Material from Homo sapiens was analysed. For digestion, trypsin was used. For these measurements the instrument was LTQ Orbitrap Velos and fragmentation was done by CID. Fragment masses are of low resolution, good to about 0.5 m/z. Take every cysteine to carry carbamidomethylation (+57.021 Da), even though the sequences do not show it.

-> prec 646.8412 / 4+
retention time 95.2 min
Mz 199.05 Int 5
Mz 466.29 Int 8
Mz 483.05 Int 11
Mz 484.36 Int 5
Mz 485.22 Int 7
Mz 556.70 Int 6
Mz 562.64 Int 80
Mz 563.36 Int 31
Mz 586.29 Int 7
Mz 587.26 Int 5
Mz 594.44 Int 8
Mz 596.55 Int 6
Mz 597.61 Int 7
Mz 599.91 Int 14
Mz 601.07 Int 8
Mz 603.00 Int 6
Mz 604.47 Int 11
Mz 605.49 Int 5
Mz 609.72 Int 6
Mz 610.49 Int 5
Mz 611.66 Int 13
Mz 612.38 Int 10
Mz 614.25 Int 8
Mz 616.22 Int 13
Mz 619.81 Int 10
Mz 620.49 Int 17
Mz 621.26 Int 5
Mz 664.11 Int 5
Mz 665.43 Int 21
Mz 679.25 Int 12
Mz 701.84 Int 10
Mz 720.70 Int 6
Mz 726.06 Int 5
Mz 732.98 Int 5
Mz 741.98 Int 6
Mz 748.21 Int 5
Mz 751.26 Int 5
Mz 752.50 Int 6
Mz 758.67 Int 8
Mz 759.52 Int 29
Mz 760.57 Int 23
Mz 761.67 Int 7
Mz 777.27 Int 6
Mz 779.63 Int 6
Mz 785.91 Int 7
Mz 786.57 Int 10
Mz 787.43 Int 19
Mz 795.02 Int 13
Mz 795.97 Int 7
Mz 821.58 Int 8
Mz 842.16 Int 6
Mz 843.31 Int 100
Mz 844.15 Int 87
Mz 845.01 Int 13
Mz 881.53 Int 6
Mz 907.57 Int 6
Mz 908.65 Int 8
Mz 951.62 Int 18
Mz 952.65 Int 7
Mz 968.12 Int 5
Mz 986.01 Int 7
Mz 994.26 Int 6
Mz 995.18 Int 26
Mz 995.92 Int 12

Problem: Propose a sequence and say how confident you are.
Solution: IIANALSSEPACLAEIEEDK[Label:13C(6)15N(2)]AR[Label:13C(6)15N(4)]R[Label:13C(6)15N(4)]
Reliability: 99%
Competing matches: n/a

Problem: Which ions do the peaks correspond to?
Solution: y14 2+ at 843.31, y14 3+ at 562.64, y12 2+ at 759.52, y17 2+ at 995.18, b7-H2O at 665.43, y16 2+ at 951.62, y13 2+ at 795.02, y11 2+ at 679.25, b5 at 483.05, b5-NH3 or y7 2+ at 466.29, b9-H2O at 881.53, b8-H2O at 752.50, b6 at 596.55